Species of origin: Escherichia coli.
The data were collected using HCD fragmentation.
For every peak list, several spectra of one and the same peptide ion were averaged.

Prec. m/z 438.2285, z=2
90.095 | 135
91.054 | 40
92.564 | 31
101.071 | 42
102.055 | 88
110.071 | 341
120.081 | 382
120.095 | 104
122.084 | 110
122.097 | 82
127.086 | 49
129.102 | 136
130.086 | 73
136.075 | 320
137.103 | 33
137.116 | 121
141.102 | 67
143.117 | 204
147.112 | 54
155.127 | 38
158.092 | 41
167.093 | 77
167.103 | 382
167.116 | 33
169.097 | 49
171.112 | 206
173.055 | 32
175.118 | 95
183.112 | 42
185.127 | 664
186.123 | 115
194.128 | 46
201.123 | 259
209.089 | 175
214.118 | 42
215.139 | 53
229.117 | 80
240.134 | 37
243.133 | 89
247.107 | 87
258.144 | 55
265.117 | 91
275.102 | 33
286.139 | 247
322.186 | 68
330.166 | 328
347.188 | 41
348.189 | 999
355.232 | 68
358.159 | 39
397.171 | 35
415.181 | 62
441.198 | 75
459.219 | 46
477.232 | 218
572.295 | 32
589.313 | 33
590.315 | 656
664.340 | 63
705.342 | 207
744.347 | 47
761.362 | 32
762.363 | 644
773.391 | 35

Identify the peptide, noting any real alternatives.
* LGDIEYR(+10.01): 99%

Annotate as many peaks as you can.
imm. E = 102.055; imm. Y = 136.075; a2 = 143.117; y1-H2O = 167.116; b2 = 171.112; internal GD = 173.055; y1 = 185.127; internal DI-CO = 201.123; internal IE-CO = 215.139; internal DI = 229.117; internal IE = 243.133; a3 = 258.144; b3 = 286.139; y2 = 348.189; internal DIE = 358.159; internal GDIE = 415.181; y3-H2O = 459.219; y3 = 477.232; y4 = 590.315; y5 = 705.342; y6-H2O = 744.347; y6 = 762.363

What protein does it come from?
Autonomous glycyl radical cofactor (grcA, P68066), residues 49 to 55.

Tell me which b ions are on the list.
b2 and b3.

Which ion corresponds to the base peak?
m/z 348.189 is y2: the last 2 residues (YR), charge 1+.

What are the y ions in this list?
y1, y2, y3, y4, y5 and y6.